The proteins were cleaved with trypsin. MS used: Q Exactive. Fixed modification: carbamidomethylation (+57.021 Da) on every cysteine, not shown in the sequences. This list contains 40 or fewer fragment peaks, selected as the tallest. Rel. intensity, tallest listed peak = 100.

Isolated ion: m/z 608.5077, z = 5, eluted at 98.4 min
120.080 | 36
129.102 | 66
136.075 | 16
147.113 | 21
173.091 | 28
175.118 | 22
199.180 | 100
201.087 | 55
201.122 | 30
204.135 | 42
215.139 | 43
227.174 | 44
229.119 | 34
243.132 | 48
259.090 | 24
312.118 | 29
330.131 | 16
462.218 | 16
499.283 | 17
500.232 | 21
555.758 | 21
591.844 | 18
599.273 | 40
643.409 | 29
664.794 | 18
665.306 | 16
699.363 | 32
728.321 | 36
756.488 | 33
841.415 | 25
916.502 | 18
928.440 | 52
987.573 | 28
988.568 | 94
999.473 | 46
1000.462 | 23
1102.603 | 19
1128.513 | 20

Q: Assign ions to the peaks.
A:
b2-H2O^2 120.080
y1-H2O 129.102
y1 147.113
y2 204.135
int EAE-H2O 312.118
int EAE 330.131
y4 462.218
b4 499.283
y9^2 500.232
y10-H2O^2 555.758
b10^2 591.844
y5 599.273
y12^2 664.794
b6 699.363
y6 728.321
y7 841.415
y8 928.440
y9 999.473
y10 1128.513

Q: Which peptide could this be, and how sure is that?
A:
1. KQLEAEKLELQSALEEAEASLEHEEGK (confidence 99%)